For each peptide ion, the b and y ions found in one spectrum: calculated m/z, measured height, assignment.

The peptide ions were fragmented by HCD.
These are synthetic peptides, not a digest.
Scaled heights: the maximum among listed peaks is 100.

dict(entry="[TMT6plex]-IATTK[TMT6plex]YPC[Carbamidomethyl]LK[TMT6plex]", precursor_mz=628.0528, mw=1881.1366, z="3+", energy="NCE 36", Mz=[325.199, 343.254, 373.725, 376.276, 414.291, 487.326, 489.360, 515.339, 568.858, 616.387, 617.384, 633.886, 649.390, 684.410, 697.399, 734.934, 746.443, 753.941, 770.452, 909.507, 973.645, 1367.812], intensity=[1.0, 53.0, 8.0, 39.0, 29.0, 46.0, 20.0, 13.0, 41.0, 10.0, 6.0, 4.0, 14.0, 10.0, 7.0, 8.0, 100.0, 4.0, 20.0, 22.0, 6.0, 1.0], assignment=["y3^2+", "b1", "y4^2+", "y1", "b2", "b5^2+", "y2", "b3", "b6^2+", "b4", "b7^2+", "y6^2+", "y3", "y7^2+", "b8^2+", "y8^2+", "y4", "b9^2+", "y9^2+", "y5", "b5", "y7"])

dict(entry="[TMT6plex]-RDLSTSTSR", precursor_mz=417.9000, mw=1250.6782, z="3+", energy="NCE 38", Mz=[175.119, 193.639, 251.153, 262.151, 363.199, 401.735, 445.251, 450.231, 539.291, 551.278, 638.310, 751.394], intensity=[88.0, 21.0, 100.0, 18.0, 26.0, 20.0, 21.0, 71.0, 13.0, 41.0, 35.0, 19.0], assignment=["y1", "b1^2+", "b2^2+", "y2", "y3", "b5^2+", "b6^2+", "y4", "b8^2+", "y5", "y6", "y7"])

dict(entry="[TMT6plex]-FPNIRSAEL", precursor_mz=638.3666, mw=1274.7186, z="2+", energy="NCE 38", Mz=[132.102, 261.145, 332.182, 377.239, 419.214, 429.263, 472.779, 474.291, 508.298, 572.819, 575.315, 588.334, 688.399, 701.418, 802.442, 899.495], intensity=[5.0, 3.0, 1.0, 89.0, 1.0, 28.0, 8.0, 2.0, 7.0, 42.0, 6.0, 36.0, 4.0, 17.0, 4.0, 100.0], assignment=["y1", "y2", "y3", "b1", "y4", "b5^2+", "b6^2+", "b2", "b7^2+", "b8^2+", "y5", "b3", "y6", "b4", "y7", "y8"])

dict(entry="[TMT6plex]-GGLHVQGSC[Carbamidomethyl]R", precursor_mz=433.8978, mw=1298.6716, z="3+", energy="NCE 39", Mz=[175.119, 287.192, 297.682, 335.150, 344.213, 411.245, 457.297, 479.203, 594.356, 607.262, 706.330], intensity=[66.0, 4.0, 21.0, 4.0, 42.0, 2.0, 100.0, 19.0, 18.0, 30.0, 20.0], assignment=["y1", "b1", "b4^2+", "y2", "b2", "b6^2+", "b3", "y4", "b4", "y5", "y6"])

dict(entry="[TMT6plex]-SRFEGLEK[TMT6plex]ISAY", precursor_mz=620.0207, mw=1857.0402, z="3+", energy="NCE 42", Mz=[182.081, 237.155, 253.118, 310.690, 317.202, 375.211, 403.722, 473.303, 524.785, 620.372, 703.414, 749.414, 759.956, 803.472, 806.436, 810.492, 919.520, 939.535, 1048.562, 1109.640, 1385.751], intensity=[58.0, 27.0, 22.0, 4.0, 7.0, 29.0, 17.0, 7.0, 62.0, 100.0, 38.0, 22.0, 10.0, 9.0, 16.0, 21.0, 19.0, 14.0, 93.0, 15.0, 5.0], assignment=["y1", "b2^2+", "y2", "b3^2+", "b1", "b4^2+", "b5^2+", "b2", "b7^2+", "b3", "b8^2+", "b4", "b9^2+", "b10^2+", "b5", "y5", "b6", "y6", "b7", "y8", "y10"])

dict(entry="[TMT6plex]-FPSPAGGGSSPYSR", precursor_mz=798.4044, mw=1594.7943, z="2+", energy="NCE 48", Mz=[175.119, 262.151, 377.180, 377.239, 474.291, 522.267, 561.323, 609.299, 696.331, 729.413, 753.353, 786.435, 810.374, 867.396, 900.478, 938.433, 1035.485, 1122.517, 1219.570], intensity=[78.0, 17.0, 5.0, 100.0, 12.0, 46.0, 36.0, 15.0, 5.0, 9.0, 4.0, 5.0, 7.0, 30.0, 5.0, 18.0, 19.0, 6.0, 25.0], assignment=["y1", "y2", "y7^2+", "b1", "b2", "y4", "b3", "y5", "y6", "b5", "y7", "b6", "y8", "y9", "b8", "y10", "y11", "y12", "y13"])

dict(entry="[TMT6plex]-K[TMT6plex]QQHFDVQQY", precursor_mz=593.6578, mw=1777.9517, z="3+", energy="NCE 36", Mz=[182.081, 310.140, 358.247, 422.276, 490.806, 564.340, 587.428, 621.853, 671.388, 715.487, 735.417, 843.545], intensity=[7.0, 1.0, 1.0, 10.0, 24.0, 7.0, 1.0, 100.0, 15.0, 1.0, 11.0, 3.0], assignment=["y1", "y2", "b2^2+", "b3^2+", "b4^2+", "b5^2+", "b1", "b6^2+", "b7^2+", "b2", "b8^2+", "b3"])

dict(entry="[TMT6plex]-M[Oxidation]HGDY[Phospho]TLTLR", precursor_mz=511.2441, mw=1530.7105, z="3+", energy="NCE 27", Mz=[175.119, 257.636, 286.147, 288.203, 302.195, 343.660, 377.206, 389.251, 465.175, 502.335, 509.734, 514.265, 515.699, 571.286, 572.241, 578.263, 603.382, 622.765, 679.307, 846.412, 961.439, 1018.461], intensity=[30.0, 39.0, 40.0, 15.0, 3.0, 59.0, 8.0, 49.0, 52.0, 45.0, 100.0, 63.0, 39.0, 4.0, 12.0, 11.0, 38.0, 7.0, 4.0, 32.0, 19.0, 14.0], assignment=["y1", "b2^2+", "b3^2+", "y2", "y5^2+", "b4^2+", "b1", "y3", "b5^2+", "y4", "y8^2+", "b2", "b6^2+", "b3", "b7^2+", "y9^2+", "y5", "b8^2+", "b9^2+", "y6", "y7", "y8"])

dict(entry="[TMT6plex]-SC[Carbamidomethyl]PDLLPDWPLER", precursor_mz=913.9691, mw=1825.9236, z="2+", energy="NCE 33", Mz=[175.119, 304.162, 317.202, 417.246, 477.233, 514.298, 689.313, 700.378, 802.397, 912.457, 915.481, 1025.542, 1127.560, 1138.625, 1313.640, 1350.705, 1510.736, 1652.819], intensity=[24.0, 1.0, 12.0, 1.0, 23.0, 10.0, 33.0, 100.0, 17.0, 15.0, 29.0, 4.0, 34.0, 10.0, 3.0, 7.0, 2.0, 1.0], assignment=["y1", "y2", "b1", "y3", "b2", "y4", "b4", "y5", "b5", "y7", "b6", "y8", "b8", "y9", "b9", "y11", "y12", "b12"])

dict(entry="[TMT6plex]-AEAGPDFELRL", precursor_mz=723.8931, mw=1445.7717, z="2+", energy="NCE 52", Mz=[132.102, 288.203, 301.207, 339.203, 401.287, 430.250, 501.287, 530.330, 558.308, 655.361, 677.398, 770.388, 917.457, 1017.536], intensity=[2.0, 100.0, 64.0, 2.0, 25.0, 97.0, 48.0, 7.0, 72.0, 2.0, 11.0, 71.0, 4.0, 1.0], assignment=["y1", "y2", "b1", "y5^2+", "y3", "b2", "b3", "y4", "b4", "b5", "y5", "b6", "b7", "y9"])